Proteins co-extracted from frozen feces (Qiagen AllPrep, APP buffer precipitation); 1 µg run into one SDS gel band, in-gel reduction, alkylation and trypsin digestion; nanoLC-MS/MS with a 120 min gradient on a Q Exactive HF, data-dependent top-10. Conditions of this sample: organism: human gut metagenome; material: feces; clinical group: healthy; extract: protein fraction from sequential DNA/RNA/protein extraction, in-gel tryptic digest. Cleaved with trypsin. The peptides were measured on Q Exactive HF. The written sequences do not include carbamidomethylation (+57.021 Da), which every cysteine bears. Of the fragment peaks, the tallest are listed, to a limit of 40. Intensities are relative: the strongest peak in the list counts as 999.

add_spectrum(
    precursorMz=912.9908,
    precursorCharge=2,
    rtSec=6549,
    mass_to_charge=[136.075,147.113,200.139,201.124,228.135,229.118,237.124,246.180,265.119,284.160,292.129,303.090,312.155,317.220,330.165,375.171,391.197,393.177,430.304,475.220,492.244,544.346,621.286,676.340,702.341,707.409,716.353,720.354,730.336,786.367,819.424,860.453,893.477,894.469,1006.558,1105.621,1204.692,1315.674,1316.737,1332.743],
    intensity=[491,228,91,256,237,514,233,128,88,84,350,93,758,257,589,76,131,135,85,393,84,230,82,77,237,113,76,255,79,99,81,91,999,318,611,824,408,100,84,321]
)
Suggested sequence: DLTYQVVLGEYNLAVK
Estimated probability: 99%
Elemental formula: C84H133N19O26
Calculated monoisotopic mass: 1823.9669 Da
Bonds covered: 13 of 15
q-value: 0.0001
Precursor neutral mass: 1823.967 Da
Peaks accounted for:
136.075 Imm-Y
147.113 y1
200.139 internal QV-CO
201.124 a2
228.135 internal QV
229.118 b2
237.124 internal TY-CO
246.180 y2
265.119 internal TY
292.129 internal YQ
312.155 b3-H2O
317.220 y3
330.165 b3
391.197 internal YQV
393.177 internal TYQ
430.304 y4
475.220 b4-H2O
492.244 internal TYQV
544.346 y5
621.286 b5
702.341 b6-H2O
707.409 y6
720.354 b6
819.424 b7
893.477 y8
1006.558 y9
1105.621 y10
1204.692 y11
1332.743 y12